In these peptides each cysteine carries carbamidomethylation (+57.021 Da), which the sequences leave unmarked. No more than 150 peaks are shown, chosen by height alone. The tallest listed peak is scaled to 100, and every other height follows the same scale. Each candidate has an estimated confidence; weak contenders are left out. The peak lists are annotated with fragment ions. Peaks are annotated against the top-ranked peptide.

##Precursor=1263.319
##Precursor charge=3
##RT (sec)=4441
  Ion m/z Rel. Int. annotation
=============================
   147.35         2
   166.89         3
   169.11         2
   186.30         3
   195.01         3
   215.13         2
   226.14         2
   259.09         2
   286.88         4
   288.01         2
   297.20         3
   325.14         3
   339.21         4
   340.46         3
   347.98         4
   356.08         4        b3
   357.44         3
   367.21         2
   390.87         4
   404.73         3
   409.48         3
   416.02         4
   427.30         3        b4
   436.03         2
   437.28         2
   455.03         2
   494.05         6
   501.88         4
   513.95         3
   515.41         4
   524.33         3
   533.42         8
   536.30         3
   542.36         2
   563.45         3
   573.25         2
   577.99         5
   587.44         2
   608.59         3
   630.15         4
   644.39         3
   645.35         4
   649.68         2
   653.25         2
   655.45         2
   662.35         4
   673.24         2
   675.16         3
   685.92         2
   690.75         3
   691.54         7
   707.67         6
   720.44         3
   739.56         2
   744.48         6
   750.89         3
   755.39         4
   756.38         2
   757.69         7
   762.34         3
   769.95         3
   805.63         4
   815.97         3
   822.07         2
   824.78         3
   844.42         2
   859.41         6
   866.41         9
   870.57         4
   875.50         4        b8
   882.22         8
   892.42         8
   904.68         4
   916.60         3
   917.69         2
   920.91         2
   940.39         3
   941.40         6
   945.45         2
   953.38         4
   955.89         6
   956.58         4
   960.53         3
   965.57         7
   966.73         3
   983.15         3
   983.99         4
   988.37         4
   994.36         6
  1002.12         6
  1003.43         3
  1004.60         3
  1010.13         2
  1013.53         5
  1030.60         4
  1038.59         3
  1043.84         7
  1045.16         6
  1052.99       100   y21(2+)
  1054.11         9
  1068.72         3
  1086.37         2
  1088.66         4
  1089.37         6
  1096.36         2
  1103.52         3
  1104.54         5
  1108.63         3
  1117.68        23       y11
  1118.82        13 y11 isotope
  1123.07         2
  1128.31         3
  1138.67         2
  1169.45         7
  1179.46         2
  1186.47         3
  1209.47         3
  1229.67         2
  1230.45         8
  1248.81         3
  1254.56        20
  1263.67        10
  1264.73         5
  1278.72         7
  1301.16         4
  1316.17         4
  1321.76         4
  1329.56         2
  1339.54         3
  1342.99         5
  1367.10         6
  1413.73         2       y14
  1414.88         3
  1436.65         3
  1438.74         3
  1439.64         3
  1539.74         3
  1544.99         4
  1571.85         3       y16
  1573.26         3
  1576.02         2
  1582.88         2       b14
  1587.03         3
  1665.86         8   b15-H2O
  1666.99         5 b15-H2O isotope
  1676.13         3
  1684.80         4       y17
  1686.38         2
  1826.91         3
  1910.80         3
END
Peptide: VQQALAYTSEHLQLTPPPQIGTPAQPTPASEMGTVK picked at isotope +1
Probability: 55%
Runners-up: VQQALAYTSEHLQLTPPPQ(deam)IGTPAQPTPASEMGTVK 15%
Measured neutral mass: 3786.935 Da (M+1 peak)

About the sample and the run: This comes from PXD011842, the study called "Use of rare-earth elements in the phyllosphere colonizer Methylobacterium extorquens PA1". The biological source of the sample is Methylorubrum extorquens PA1. Recorded for this sample: strain: PA1; material: bacterial cells; setting: in planta (Arabidopsis thaliana phyllosphere). Protease for the digest: trypsin. Tandem mass spectra were obtained on Orbitrap Fusion by means of HCD fragmentation. MS2 resolution: low (0.5 m/z tolerance).